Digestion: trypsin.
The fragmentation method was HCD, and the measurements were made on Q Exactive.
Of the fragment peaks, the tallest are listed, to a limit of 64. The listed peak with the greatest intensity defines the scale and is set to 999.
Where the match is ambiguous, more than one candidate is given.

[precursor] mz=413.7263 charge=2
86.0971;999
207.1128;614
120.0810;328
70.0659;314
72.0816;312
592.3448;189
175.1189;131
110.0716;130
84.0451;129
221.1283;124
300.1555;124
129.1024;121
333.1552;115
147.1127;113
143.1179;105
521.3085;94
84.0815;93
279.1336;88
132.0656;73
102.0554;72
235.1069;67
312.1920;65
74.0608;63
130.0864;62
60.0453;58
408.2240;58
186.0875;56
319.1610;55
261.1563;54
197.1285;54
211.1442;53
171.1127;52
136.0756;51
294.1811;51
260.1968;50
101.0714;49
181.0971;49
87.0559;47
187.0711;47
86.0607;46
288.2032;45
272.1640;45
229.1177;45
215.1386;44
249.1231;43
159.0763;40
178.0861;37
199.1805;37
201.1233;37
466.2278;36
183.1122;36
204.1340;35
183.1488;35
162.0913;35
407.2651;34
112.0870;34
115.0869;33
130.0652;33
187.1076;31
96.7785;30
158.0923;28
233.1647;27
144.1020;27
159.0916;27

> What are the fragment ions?
y1 at 147.1127; y2 at 294.1811; y3 at 407.2651; y4 at 521.3085; y4 2+ at 261.1563; b2 at 159.0763; y1-H2O at 129.1024; y1-NH3 at 130.0864; a1 at 60.0453; int. AFN at 333.1552; imm. K-NH3 at 84.0815; imm. L/I at 86.0971; imm. N at 87.0559; imm. F at 120.0810

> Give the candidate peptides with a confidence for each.
#1 SAFNLFK (confident)

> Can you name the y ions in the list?
y1, y2, y3 and y4.

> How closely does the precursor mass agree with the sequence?
Against the calculated m/z of 413.7265, the error is -0.5 ppm.

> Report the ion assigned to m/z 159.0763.
Identity of m/z 159.0763: b2 - the first 2 residues (SA), charge 1+.

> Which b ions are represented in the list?
b2.